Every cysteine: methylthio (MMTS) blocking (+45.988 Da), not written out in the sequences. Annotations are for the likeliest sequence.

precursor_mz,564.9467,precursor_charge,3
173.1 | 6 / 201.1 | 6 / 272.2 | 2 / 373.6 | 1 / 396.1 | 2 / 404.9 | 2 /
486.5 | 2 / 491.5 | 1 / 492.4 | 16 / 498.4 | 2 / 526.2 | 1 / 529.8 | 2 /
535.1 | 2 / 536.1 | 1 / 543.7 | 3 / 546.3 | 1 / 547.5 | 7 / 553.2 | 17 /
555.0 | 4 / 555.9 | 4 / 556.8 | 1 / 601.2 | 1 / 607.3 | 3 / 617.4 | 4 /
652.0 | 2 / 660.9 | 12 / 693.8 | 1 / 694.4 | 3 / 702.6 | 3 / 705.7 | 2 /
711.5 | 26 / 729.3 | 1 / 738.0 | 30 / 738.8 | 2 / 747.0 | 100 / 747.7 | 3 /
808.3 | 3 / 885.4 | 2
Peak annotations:
y5	607.3
y6 +S	694.4
y7 +N	808.3
y7^2	404.9
y10^2 +PTV	553.2
y11^2 +K	617.4
y12^2 +S	660.9
y13^2 +T	711.5
y14^2 +A	747.0
b2 +SL	201.1
b11^2	543.7
y13-H2O^2	702.6
y14-H2O^2	738.0
a2	173.1
Interpretation: SLATSKPTVNSDDMAR
Reliability: 99%
Competing matches: nothing close
Mods: none; Formula: C68H117N21O27S; Protein match: vesicle-fusing ATPase (BEMITA_LOCUS4357, A0A9P0A6H9); Measured neutral mass: 1691.818 Da

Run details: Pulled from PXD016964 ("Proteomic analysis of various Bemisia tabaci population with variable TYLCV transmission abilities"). Species of origin: Bemisia tabaci. The protease here was trypsin. The data come from LTQ Orbitrap Velos. Fragment masses are of low resolution, good to about 0.5 m/z.